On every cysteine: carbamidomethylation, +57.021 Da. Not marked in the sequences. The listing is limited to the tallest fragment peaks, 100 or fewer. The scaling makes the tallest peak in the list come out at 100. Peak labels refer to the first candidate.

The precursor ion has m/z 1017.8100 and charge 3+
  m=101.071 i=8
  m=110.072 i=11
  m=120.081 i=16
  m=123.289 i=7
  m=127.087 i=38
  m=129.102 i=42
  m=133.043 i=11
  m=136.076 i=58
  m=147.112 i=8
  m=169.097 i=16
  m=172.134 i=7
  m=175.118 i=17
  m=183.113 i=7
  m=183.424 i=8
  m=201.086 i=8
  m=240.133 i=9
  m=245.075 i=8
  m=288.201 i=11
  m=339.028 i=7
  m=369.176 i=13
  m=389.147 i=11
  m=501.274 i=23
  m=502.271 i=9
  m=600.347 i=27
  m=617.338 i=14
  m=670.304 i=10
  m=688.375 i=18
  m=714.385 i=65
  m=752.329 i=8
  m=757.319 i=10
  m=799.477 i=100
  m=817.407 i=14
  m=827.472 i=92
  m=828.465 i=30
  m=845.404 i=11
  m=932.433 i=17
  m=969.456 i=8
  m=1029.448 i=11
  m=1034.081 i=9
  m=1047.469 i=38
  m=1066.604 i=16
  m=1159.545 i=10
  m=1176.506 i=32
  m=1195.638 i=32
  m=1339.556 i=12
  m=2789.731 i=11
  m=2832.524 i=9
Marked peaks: 175.118 y1; 617.338 y5; 688.375 y6; 817.407 y7; 932.433 y8; 1047.469 y9; 1176.506 y10; 1339.556 y11; 670.304 y11²⁺; 501.274 b5; 600.347 b6; 714.385 b7; 827.472 b8; 1066.604 b11; 1195.638 b12; 1029.448 y9-H2O; 799.477 a8; 169.097 internal-PA; 201.086 internal-AE; 240.133 internal-PAA; 245.075 internal-DE; 369.176 internal-PAAE; 389.147 internal-CLD; 101.071 imm(Q); 133.043 imm(C(cam)); 136.076 imm(Y)
Suggested sequence: RSTGVVNIPAAECLDEYEDDEAGQKER, 99%
Modified residues: only the fixed ones
Elemental formula: C125H199N37O50S
Calculated mass: 3050.3887 Da
Precursor mass error: +6.4 ppm
Cleavages seen: 14 of 26
Protein: PRKC apoptosis WT1 regulator protein (PAWR, Q96IZ0)
Species: Homo sapiens
Observed mass: 3050.408 Da
Stretches of unproven order: R1-V5, P9-A11, C13-E16, G23-E26

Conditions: The sample comes from Homo sapiens. Sample conditions: strain: HUVEC (primary human umbilical vein endothelial cells); material: endothelial cells; treatment: interleukin 1-beta; extract: nuclear protein fraction; method: label-free DDA, Q Exactive. enzyme=trypsin. These are HCD spectra.